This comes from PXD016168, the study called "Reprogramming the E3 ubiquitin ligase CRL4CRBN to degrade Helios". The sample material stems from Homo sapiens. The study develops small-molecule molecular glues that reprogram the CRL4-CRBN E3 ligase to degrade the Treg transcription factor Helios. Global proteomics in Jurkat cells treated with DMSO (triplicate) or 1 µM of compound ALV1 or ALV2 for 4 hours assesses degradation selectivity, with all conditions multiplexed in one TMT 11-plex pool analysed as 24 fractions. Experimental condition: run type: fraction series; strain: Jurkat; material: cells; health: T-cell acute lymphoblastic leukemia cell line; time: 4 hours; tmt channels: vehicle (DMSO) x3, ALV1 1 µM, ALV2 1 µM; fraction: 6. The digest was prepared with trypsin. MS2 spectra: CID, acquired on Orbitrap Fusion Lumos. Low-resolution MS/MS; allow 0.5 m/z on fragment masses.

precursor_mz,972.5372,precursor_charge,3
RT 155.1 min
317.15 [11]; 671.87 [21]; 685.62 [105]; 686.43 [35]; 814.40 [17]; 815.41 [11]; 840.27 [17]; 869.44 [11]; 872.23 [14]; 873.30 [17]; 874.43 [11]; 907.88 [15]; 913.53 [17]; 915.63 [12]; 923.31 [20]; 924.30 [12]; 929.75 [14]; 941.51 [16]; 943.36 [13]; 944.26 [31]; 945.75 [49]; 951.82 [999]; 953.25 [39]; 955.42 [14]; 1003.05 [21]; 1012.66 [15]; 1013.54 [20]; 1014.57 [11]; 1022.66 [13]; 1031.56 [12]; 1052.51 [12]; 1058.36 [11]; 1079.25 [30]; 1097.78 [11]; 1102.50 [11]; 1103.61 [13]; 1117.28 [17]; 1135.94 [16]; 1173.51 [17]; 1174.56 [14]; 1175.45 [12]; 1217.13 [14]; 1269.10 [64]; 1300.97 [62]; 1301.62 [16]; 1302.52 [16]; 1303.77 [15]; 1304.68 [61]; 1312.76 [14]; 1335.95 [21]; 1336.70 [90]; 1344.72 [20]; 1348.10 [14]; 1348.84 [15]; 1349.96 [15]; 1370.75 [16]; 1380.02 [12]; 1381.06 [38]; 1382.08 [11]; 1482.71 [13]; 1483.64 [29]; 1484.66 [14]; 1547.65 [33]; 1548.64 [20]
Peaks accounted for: b9²⁺ 685.62; b22²⁺ 1335.95; b21-H2O²⁺ 1269.10
Sequences that fit:
  [TMT6plex]-SPASIEVVK[TMT6plex]PM[Oxidation]EAASAILSQADAR | 90%
Molecular formula: C120[13C]8H217N31[15N]2O41S | Monoisotopic mass: 2914.5840 Da | Error: +2.0 ppm | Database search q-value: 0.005 | From protein: Guanine nucleotide-binding protein-like 3 (GNL3, Q9BVP2) | Species: Homo sapiens | Order not fixed by the main ion series: S1-K9, P10-D22, A23-R24